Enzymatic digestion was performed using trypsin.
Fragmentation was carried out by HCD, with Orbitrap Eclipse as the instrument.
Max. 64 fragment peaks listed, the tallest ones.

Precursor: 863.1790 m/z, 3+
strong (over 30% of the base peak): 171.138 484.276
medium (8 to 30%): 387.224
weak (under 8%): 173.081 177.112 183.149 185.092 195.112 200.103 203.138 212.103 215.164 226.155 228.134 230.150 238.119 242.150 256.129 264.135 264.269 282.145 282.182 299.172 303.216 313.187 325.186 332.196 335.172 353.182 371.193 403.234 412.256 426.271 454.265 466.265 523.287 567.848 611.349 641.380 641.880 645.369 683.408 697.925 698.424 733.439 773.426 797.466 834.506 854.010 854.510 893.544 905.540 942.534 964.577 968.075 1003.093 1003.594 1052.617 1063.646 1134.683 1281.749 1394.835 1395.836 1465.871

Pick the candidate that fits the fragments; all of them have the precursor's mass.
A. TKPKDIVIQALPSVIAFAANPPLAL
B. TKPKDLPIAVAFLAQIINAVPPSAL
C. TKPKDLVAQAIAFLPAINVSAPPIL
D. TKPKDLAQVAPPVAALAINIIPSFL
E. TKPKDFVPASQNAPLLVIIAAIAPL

(B)

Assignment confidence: 0.99
Fragment ions: 203.14 (y2) | 387.22 (y4) | 484.28 (y5) | 230.15 (b2) | 683.41 (b6) | 893.54 (b8) | 964.58 (b9) | 1063.65 (b10) | 1134.68 (b11) | 567.85 (b11^2) | 1281.75 (b12) | 641.38 (b12^2) | 1394.84 (b13) | 697.93 (b13^2) | 1465.87 (b14) | 733.44 (b14^2) | 797.47 (b15^2) | 854.01 (b16^2) | 1003.09 (b19^2) | 1052.62 (b20^2) | 466.27 (y5-H2O) | 238.12 (internal-PSA-H2O) | 242.15 (internal-AVA) | 256.13 (internal-PSA) | 264.14 (internal-PPS-H2O) | 282.15 (internal-PPS) | 282.18 (internal-PIA) | 299.17 (internal-INA) | 313.19 (internal-LAQ) | 332.20 (internal-AFL) | 353.18 (internal-PPSA) | 403.23 (internal-AFLA) | 412.26 (internal-IINA) | 426.27 (internal-LAQI) | 454.27 (internal-PKDL) | 641.88 (b12^2+i) | 698.42 (b13^2+i) | 854.51 (b16^2+i) | 1003.59 (b19^2+i) | 1395.84 (b13+i)